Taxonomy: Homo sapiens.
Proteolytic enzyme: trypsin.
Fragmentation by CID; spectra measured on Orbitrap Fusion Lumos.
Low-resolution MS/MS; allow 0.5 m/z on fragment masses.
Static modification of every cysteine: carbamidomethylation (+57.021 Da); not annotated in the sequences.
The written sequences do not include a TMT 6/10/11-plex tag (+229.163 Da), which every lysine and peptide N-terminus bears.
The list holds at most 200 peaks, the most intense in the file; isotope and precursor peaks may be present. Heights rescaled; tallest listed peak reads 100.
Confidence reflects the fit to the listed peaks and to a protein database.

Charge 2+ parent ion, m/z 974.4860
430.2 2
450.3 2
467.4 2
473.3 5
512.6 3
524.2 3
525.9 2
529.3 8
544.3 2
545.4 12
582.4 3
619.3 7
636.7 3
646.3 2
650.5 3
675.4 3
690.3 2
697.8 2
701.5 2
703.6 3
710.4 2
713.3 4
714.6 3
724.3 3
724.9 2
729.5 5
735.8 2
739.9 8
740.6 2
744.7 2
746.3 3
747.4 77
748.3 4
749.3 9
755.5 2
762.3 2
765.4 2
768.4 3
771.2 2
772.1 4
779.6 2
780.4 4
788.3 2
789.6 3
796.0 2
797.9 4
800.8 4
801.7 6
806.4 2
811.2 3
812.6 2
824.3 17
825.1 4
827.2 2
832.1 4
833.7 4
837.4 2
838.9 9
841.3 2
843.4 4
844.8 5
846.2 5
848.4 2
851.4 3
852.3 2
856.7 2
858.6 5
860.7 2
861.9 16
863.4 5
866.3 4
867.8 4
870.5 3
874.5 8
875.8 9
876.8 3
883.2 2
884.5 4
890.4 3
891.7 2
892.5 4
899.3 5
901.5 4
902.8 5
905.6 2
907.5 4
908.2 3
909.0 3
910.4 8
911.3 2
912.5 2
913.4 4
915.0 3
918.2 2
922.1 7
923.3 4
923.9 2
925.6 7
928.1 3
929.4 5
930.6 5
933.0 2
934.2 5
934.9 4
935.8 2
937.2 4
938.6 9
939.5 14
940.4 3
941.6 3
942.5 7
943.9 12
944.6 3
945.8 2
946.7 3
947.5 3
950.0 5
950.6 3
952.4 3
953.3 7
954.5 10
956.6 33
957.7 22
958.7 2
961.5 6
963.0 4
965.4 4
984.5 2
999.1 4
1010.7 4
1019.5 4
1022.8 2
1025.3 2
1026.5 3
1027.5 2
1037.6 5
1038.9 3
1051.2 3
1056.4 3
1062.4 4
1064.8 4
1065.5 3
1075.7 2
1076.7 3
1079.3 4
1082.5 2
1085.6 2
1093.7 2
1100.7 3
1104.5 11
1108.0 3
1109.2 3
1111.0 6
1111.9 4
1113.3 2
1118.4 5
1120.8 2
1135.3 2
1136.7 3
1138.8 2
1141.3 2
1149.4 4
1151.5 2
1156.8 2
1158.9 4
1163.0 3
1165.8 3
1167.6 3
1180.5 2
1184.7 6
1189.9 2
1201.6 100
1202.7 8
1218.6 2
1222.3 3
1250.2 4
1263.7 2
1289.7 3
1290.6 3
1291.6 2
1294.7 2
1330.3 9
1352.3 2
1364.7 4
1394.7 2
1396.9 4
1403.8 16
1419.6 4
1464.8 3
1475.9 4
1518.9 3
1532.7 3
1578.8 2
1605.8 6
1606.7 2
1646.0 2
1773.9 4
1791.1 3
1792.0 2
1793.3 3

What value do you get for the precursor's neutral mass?
It is 1946.957 Da, since (m/z − 1.00728) × 2 gives that value.

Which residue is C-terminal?
It is arginine (R).

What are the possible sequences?
LSDSDPEMWELLQR [99%]

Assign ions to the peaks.
y4 529.3, b3 545.4, b5-H2O 729.5, b5 747.4, b5 isotope 748.3, b8 or y8 1104.5, y9 1201.6, y9 isotope 1202.7, b9 1290.6, b9 isotope 1291.6, y11 1403.8, b10 1419.6, b11 1532.7, y13 1605.8, y13 isotope 1606.7, b13 1773.9

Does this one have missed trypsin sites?
Missed sites: 0.

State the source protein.
Serine hydroxymethyltransferase, mitochondrial (SHMT2, P34897), residues 49 to 62.

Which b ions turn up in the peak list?
b3, b5, b9, b10, b11 and b13.

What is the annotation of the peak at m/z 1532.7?
The identity of the m/z 1532.7 peak is b11: the first 11 residues (LSDSDPEMWEL), charge 1+.